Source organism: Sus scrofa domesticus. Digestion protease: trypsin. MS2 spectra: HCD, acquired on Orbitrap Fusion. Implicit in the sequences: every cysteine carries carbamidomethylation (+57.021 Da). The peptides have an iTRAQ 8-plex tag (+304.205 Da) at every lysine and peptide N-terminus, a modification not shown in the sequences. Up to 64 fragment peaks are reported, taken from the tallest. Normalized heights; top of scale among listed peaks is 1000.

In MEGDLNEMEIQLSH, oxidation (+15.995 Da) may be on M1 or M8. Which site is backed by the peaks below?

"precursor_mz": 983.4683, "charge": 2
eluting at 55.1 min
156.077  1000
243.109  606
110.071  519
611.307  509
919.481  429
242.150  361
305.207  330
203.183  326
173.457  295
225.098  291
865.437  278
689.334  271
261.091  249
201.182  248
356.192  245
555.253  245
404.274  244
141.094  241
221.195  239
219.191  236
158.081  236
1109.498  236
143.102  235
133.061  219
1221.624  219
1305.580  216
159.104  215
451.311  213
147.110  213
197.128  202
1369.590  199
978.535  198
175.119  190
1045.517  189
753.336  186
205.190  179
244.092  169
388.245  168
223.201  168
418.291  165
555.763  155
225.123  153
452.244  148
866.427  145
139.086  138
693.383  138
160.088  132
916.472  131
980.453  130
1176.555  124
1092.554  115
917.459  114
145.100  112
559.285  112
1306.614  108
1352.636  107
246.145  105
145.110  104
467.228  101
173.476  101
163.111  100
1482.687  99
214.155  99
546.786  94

Localization to M1 is in line with b(1) at 452.244, b(4) at 753.336 and b(7) at 1109.498; localization to M8 is not. The modification sits at M1, so the peptide is M(ox)EGDLNEMEIQLSH.

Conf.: high, 90%
Marked peaks: 110.071: H immonium; 156.077: y(1); 225.098: y(2)-H2O; 243.109: y(2); 356.192: y(3); 452.244: b(1); 467.228: y(4)-NH3; 753.336: b(4); 866.427: b(5); 916.472: b(6)-CH4SO; 980.453: b(6); 1109.498: b(7); 1176.555: b(8)-CH4SO; 1369.590: b(9); 1482.687: b(10)